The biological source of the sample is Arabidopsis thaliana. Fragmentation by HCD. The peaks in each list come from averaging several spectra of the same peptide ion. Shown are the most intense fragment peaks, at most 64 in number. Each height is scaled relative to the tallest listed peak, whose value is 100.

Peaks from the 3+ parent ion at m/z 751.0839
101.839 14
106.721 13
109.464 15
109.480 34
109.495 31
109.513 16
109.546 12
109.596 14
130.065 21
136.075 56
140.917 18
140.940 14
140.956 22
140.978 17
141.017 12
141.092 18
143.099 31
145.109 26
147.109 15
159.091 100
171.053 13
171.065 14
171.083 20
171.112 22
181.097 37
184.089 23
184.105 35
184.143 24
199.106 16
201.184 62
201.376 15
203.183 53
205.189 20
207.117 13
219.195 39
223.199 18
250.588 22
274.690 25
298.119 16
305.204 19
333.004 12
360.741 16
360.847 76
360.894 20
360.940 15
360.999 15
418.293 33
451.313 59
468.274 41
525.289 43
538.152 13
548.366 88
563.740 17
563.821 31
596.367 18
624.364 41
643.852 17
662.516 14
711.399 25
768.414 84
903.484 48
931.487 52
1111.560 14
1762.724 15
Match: (itraq8)-YGVSGYPTIQWFPK(itraq8)
Confidence: confident, 99%
Elemental formula: C95[13C]14H159N23[15N]2O26 | Calculated monoisotopic mass: 2250.2298 Da | Explained intensity: 38% | Bond coverage: 8 of 13 | Order not fixed by the main ion series: P7-F12
Explained peaks: {"immonium Y": 136.08, "immonium W": 159.09, "y2++": 274.69, "y1+": 451.31, "b1+": 468.27, "b2+": 525.29, "y2+": 548.37, "a3+": 596.37, "b3+": 624.36, "b4+": 711.40, "b5+": 768.41, "a6+": 903.48, "b6+": 931.49, "b8-H2O+": 1111.56}